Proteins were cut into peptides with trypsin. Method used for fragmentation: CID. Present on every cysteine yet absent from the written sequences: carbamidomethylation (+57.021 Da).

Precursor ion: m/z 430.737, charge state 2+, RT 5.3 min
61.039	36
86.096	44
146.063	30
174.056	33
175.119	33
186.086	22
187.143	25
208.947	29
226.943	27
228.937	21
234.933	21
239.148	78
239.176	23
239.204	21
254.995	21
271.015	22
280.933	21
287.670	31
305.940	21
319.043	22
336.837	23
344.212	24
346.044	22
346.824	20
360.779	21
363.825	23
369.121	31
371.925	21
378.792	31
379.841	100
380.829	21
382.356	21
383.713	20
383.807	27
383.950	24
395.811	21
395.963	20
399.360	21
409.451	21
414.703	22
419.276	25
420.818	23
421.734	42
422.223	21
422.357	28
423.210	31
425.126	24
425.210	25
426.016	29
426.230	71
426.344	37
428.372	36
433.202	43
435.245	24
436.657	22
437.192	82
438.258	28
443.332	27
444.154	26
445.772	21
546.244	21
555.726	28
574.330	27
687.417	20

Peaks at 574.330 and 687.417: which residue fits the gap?
For a gap of 113.087, the match is leucine or isoleucine (L/I), with residue mass 113.084.

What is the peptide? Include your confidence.
[Acetyl]-MISSKPR, 85%

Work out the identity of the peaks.
175.119 = y1; 574.330 = y5; 287.670 = y5++; 687.417 = y6; 344.212 = y6++; 174.056 = b1; 146.063 = a1; 421.734 = parent-H2O++; 422.223 = parent-NH3++; 86.096 = immonium L/I

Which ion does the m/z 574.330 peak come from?
Ion y5 is the peak at m/z 574.330: the last 5 residues (SSKPR), charge 1+.

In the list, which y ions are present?
y1, y5 and y6.

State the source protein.
Calcium-binding tyrosine phosphorylation-regulated protein (CABYR, A0A3Q2H8I8), residues 1 to 7.

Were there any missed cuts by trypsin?
Count: 0.